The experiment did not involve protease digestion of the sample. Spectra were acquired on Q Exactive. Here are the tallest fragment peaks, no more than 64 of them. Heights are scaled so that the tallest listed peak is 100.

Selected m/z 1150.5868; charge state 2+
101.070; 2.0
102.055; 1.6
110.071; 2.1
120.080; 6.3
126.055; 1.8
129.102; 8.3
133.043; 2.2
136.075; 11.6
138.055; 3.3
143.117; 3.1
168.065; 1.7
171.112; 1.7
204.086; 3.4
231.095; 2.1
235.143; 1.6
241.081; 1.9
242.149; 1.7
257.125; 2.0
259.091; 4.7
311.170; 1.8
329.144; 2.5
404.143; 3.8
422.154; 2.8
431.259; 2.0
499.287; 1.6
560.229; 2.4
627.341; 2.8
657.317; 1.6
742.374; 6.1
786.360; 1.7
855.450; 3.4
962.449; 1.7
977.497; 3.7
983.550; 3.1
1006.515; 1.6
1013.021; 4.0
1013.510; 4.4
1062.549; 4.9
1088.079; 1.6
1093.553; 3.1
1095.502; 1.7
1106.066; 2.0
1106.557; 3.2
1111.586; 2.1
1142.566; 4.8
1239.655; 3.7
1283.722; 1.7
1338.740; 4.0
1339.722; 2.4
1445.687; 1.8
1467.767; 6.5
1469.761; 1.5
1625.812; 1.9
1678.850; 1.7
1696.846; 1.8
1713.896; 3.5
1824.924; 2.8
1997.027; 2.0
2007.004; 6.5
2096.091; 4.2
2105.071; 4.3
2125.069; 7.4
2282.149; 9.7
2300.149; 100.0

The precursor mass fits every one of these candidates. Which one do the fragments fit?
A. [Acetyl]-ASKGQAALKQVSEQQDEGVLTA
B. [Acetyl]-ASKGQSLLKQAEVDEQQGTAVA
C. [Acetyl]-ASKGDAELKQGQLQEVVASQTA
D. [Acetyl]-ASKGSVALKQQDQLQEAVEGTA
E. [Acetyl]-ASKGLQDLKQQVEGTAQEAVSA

Best fit: E

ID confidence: 99%
Annotated peaks: y10 962.449, b5 499.287, b6 +Q 627.341, b7 +D 742.374, b8 +L 855.450, b9 +K 983.550, b11 +QQ 1239.655, b12 +V 1338.740, b13 +E 1467.767, b17 1824.924, b18++ +E 977.497, b19++ +A 1013.021, b20++ +V 1062.549, b21++ +S 1106.066, y7-H2O 657.317, b3-H2O 311.170, b16-H2O 1678.850, b19-H2O 2007.004, int AQE 329.144, imm(Q) 101.070, imm(E) 102.055